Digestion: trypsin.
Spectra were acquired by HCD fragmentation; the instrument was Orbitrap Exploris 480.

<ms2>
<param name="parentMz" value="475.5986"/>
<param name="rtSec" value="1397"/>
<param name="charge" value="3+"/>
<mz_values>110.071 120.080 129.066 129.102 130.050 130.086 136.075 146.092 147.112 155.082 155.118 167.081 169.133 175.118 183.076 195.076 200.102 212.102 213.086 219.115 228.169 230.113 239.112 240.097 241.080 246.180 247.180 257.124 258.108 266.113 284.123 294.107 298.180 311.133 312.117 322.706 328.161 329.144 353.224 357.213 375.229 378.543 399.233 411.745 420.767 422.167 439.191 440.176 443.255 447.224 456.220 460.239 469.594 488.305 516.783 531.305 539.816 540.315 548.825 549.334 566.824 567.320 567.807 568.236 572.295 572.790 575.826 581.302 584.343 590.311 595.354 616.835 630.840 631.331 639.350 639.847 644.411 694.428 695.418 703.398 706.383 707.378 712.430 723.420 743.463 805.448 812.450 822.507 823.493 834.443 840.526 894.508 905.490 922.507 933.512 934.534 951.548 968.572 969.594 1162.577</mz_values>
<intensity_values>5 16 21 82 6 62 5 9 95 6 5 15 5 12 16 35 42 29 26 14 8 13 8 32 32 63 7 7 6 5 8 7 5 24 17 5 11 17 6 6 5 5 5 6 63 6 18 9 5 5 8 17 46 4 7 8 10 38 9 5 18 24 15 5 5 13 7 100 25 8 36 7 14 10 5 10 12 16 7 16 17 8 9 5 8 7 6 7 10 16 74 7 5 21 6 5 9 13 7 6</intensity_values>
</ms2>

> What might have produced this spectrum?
{"QEAQQPVRIEVK": 0.99}

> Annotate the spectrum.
[(129.10, "y(1)-H2O"), (130.09, "y(1)-NH3"), (147.11, "y(1)"), (200.10, "int. AQ"), (228.17, "y(2)-H2O"), (230.11, "a(2)"), (240.10, "b(2)-H2O"), (241.08, "b(2)-NH3"), (246.18, "y(2)"), (257.12, "int. QQ"), (258.11, "b(2)"), (311.13, "b(3)-H2O"), (312.12, "b(3)-NH3"), (322.71, "y(5)(2+)"), (328.16, "int. AQQ"), (329.14, "b(3)"), (357.21, "y(3)-H2O"), (399.23, "int. RIE"), (420.77, "y(7)(2+)"), (439.19, "b(4)-H2O"), (440.18, "b(4)-NH3"), (460.24, "b(8)-H2O(2+)"), (469.59, "precursor-H2O(3+)"), (488.31, "y(4)"), (516.78, "b(9)-H2O(2+)"), (539.82, "y(9)-H2O(2+)"), (540.32, "y(9)-NH3(2+)"), (548.83, "y(9)(2+)"), (568.24, "b(5)-NH3"), (575.83, "y(10)-NH3(2+)"), (581.30, "b(10)-H2O(2+)"), (584.34, "y(10)(2+)"), (590.31, "b(10)(2+)"), (595.35, "int. PVRIE"), (630.84, "b(11)-H2O(2+)"), (631.33, "b(11)-NH3(2+)"), (639.85, "b(11)(2+)"), (644.41, "y(5)"), (823.49, "y(7)-NH3"), (840.53, "y(7)"), (1162.58, "b(10)-NH3")]

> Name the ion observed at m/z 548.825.
m/z: 548.825 | Ion: y(9)(2+) | Description: the last 9 residues (QQPVRIEVK), charge 2+

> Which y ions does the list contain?
y1, y2, y4, y5, y7, y9 and y10.

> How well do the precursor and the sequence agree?
Calc. m/z 475.6001, error -3.1 ppm.

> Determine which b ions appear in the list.
b2, b3, b10 and b11.